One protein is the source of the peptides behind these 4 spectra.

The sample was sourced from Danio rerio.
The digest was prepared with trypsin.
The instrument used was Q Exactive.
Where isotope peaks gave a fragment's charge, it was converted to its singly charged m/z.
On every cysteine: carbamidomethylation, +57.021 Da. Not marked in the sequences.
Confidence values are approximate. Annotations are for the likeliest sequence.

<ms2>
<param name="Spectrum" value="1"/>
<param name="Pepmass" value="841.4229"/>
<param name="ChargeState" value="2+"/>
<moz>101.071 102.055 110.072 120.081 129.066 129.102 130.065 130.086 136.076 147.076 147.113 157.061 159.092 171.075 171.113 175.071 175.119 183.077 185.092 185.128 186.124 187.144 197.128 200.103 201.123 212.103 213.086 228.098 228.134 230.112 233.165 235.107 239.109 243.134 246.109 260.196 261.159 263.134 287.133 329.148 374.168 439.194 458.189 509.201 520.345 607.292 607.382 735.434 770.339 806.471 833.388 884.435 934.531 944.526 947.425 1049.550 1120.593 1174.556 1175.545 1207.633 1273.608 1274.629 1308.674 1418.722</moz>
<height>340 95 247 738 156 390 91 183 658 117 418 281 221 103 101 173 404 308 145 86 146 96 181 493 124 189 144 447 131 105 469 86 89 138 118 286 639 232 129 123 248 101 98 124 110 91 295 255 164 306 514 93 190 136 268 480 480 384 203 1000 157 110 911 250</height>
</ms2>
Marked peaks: 147.113: y1, 260.196: y2, 520.345: y4, 607.382: y5, 735.434: y6, 806.471: y7, 934.531: y8, 1049.550: y9, 1120.593: y10, 1207.633: y11, 1308.674: y12, 175.071: b2, 246.109: b3, 374.168: b4, 947.425: b10, 129.102: y1-H2O, 130.086: y1-NH3, 1418.722: y13-H2O, 157.061: b2-H2O, 228.098: b3-H2O, 458.189: b5-NH3, 147.076: a2, 200.103: internal-AQ, 212.103: internal-QT-H2O, 230.112: internal-QT, 233.165: internal-FI-CO, 235.107: internal-SF, 261.159: internal-FI, 287.133: internal-SAQ, 101.071: imm Q, 120.081: imm F
Call: SSAQTSADQAQSFILK
Probability: 99%

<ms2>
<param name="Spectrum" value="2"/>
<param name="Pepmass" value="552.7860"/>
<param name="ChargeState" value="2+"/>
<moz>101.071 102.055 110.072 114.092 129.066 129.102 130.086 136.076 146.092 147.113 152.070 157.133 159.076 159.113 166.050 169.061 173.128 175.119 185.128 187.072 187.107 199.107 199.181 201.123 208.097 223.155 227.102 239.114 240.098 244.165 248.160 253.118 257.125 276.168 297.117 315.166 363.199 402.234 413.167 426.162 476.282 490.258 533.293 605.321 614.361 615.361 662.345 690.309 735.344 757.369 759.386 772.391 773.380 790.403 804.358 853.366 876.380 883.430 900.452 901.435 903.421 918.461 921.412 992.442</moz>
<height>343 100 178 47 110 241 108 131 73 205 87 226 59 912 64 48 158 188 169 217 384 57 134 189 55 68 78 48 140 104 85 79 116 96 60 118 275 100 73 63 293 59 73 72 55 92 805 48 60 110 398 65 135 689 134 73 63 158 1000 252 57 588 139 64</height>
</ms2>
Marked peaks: 175.119: y1, 276.168: y2, 363.199: y3, 476.282: y4, 605.321: y5, 662.345: y6, 790.403: y7, 918.461: y8, 187.107: b2, 315.166: b3, 772.391: y7-H2O, 773.380: y7-NH3, 900.452: y8-H2O, 901.435: y8-NH3, 159.113: a2, 159.076: internal-GE-CO, 169.061: internal-GE-H2O, 173.128: internal-LS-CO, 187.072: internal-GE, 201.123: internal-LS, 257.125: internal-QQ, 101.071: imm Q, 102.055: imm E
Call: SVQQGELSTR
Probability: 99%

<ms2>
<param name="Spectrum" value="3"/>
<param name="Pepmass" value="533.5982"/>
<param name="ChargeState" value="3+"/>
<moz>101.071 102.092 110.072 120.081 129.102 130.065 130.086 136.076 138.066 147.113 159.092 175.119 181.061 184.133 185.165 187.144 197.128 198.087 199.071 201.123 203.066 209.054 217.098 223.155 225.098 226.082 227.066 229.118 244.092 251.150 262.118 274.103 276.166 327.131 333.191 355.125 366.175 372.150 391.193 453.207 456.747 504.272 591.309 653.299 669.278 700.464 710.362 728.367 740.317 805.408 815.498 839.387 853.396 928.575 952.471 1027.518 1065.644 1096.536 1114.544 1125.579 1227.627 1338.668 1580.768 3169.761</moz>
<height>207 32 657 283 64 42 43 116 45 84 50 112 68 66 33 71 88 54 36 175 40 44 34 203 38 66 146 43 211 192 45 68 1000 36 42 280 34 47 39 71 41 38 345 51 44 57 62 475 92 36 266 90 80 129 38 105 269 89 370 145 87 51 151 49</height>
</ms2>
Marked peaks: 175.119: y1, 276.166: y2, 391.193: y3, 504.272: y4, 591.309: y5, 728.367: y6, 456.747: y8^2, 1027.518: y9, 1114.544: y10, 1227.627: y11, 244.092: b2, 372.150: b3, 710.362: y6-H2O, 1096.536: y10-H2O, 1338.668: y12-NH3, 226.082: b2-H2O, 227.066: b2-NH3, 355.125: b3-NH3, 669.278: b6-H2O, 740.317: b7-H2O, 853.396: b8-H2O, 653.299: b12-H2O^2, 101.071: a1, 201.123: internal-LS, 203.066: internal-SD, 223.155: internal-LH-CO, 225.098: internal-HS, 229.118: internal-LD, 251.150: internal-LH, 274.103: internal-SDA, 453.207: internal-HSLD, 110.072: imm H
Call: QDQLSDALHSLDTR
Probability: 99%

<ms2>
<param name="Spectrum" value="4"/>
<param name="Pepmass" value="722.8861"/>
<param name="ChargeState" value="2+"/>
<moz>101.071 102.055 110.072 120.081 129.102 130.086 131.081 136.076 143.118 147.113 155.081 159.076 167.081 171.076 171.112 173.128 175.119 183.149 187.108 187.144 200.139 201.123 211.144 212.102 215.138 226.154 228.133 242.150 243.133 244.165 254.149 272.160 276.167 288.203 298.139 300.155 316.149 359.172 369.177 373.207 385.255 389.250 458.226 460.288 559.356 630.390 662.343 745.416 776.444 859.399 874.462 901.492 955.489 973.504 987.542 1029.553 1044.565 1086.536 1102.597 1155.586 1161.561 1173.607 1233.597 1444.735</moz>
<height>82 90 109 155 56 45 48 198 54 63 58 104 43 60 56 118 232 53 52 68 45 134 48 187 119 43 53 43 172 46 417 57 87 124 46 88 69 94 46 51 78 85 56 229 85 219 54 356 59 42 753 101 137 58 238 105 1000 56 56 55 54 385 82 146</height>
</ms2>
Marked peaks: 175.119: y1, 276.167: y2, 389.250: y3, 460.288: y4, 559.356: y5, 630.390: y6, 745.416: y7, 373.207: y7^2, 874.462: y8, 987.542: y9, 1044.565: y10, 1173.607: y11, 159.076: b2, 272.160: b3, 458.226: b5, 1155.586: y11-H2O, 254.149: b3-H2O, 131.081: a2, 244.165: a3, 143.118: internal-GL-CO, 171.112: internal-GL, 173.128: internal-SL-CO, 187.144: internal-LT-CO, 201.123: internal-SL, 215.138: internal-LT, 242.150: internal-AVA, 243.133: internal-LE, 300.155: internal-LEG, 102.055: imm E
Call: ASLEGLEDAVALTR
Probability: 99%

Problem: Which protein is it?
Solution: Cytoskeleton-associated protein 4 (ckap4, Q6NW47).

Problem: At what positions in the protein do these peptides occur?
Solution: ASLEGLEDAVALTR (103-116), SVQQGELSTR (125-134), SSAQTSADQAQSFILK (290-305), QDQLSDALHSLDTR (306-319).

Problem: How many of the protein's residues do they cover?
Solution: Coverage: 54 of 421 residues, 13%.